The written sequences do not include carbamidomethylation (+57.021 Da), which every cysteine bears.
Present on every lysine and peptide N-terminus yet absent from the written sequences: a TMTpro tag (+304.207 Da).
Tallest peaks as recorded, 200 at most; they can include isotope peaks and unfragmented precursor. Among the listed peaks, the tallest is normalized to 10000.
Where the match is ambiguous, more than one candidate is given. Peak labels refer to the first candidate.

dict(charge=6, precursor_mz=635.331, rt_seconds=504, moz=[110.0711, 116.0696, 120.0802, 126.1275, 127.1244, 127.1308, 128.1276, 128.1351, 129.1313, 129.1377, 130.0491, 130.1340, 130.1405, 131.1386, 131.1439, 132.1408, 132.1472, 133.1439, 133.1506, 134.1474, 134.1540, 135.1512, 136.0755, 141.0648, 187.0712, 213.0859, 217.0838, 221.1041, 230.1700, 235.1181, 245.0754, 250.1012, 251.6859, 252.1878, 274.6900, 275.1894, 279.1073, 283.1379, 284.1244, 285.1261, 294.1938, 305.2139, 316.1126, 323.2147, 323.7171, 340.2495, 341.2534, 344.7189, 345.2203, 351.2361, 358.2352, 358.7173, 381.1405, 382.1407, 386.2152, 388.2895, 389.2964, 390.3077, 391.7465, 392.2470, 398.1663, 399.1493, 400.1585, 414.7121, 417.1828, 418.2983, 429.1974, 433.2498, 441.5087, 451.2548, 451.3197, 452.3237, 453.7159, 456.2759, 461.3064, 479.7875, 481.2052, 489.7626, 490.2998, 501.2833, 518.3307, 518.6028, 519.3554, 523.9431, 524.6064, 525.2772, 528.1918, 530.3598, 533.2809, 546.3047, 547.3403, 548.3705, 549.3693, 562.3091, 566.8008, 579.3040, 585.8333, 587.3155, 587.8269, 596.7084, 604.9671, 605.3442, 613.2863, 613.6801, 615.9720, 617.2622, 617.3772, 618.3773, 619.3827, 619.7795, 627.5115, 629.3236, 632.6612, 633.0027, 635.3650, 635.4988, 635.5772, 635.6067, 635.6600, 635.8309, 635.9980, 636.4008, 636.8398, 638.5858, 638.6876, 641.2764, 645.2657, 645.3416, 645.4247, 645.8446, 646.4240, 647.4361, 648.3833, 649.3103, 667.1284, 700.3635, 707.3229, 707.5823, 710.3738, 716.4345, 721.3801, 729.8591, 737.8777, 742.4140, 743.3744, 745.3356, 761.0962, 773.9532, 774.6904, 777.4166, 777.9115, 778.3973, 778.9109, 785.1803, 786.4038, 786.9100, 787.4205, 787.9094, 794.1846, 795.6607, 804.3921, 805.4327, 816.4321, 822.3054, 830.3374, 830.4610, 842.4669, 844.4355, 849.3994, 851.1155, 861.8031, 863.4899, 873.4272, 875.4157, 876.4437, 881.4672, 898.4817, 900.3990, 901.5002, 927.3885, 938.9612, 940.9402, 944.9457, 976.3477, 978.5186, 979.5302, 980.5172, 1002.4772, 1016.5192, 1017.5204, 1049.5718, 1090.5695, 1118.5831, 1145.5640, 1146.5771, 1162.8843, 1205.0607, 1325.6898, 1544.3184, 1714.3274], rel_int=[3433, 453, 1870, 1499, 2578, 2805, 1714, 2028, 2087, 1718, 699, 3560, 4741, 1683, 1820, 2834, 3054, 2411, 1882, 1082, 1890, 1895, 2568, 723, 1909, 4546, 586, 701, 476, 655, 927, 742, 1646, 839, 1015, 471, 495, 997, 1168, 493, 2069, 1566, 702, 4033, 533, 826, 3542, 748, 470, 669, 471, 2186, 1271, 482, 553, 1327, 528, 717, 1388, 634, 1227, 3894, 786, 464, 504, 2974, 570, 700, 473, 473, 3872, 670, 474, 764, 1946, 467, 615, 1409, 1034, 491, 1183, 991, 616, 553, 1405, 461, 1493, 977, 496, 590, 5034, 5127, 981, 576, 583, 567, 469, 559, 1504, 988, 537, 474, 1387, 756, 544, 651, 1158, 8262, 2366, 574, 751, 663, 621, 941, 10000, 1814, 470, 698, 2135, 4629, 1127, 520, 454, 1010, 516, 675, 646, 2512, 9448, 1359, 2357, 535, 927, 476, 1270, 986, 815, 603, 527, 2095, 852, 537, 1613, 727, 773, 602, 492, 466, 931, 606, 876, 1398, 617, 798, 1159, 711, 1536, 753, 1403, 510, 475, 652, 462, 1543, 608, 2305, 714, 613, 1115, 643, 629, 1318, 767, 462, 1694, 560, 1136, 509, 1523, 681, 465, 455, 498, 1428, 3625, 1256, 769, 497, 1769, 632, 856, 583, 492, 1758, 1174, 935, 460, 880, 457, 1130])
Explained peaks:
110.07  imm(H)
120.08  imm(F)
126.13  reporter ion
127.12  reporter ion
127.13  reporter ion
128.13  reporter ion
128.14  reporter ion
129.13  reporter ion
129.14  reporter ion
130.13  reporter ion
130.14  reporter ion
131.14  reporter ion
131.14  reporter ion
132.14  reporter ion
132.15  reporter ion
133.14  reporter ion
133.15  reporter ion
134.15  reporter ion
134.15  reporter ion
135.15  reporter ion
136.08  imm(Y)
187.07  DA internal
213.09  PD internal
217.08  DT internal
235.12  HP internal
245.08  DE internal
274.69  y2 2+
275.19  y2 2+ isotope
283.14  PGQ internal
284.12  APD internal
285.13  APD internal isotope
305.21  tag ion
316.11  ADE internal
323.21  y3 2+
323.72  y3 2+ isotope
390.31  a1
391.75  y4 2+
392.25  y4 2+ isotope
398.17  DPGQ internal
399.15  PDAD internal
418.30  b1
429.20  ADEL internal
451.32  y1
452.32  y1 isotope
524.61  y11 3+
528.19  PDADE internal
530.36  y2-H2O
547.34  b2
548.37  y2
549.37  y2 isotope
587.83  y7 2+
618.38  b3
619.38  b3 isotope
641.28  PDADEL internal
645.34  y8 2+
645.42  y3
645.84  y8 2+ isotope
646.42  y3 isotope
700.36  y9-H2O 2+
737.88  y10 2+
777.42  y11-H2O 2+
777.91  y11-H2O 2+ isotope
786.40  y11 2+
786.91  y11 2+ isotope
830.46  b5
863.49  PKGEF internal
901.50  b6
978.52  b13-H2O 2+
1016.52  b7
1017.52  b7 isotope
1118.58  b15 2+
1145.56  b8
1146.58  b8 isotope
Assignment: LEAPDADELPKGEFDPGQDTYQHPPK
Confidence: confident
Alternative assignments: nothing close
PTMs: only the fixed ones; Elemental formula: C152[13C]21H263N35[15N]6O54; Theoretical neutral mass: 3805.9621 Da; Matched intensity: 56%; Bond coverage: 15 of 25; Protein: Aconitate hydratase, mitochondrial (ACO2, Q99798); Residues: 524-549

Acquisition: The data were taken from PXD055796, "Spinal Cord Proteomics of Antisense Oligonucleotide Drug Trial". Organism(s): Homo sapiens. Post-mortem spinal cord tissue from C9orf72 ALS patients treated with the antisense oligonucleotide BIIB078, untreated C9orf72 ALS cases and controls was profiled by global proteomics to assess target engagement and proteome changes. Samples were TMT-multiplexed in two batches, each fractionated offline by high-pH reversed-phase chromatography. Recorded for this sample: run type: fraction series; material: spinal cord tissue; extract: high-pH reversed-phase peptide fraction; fraction: 60. The digest was prepared with trypsin. Which instrument and fragmentation? Orbitrap Astral and HCD.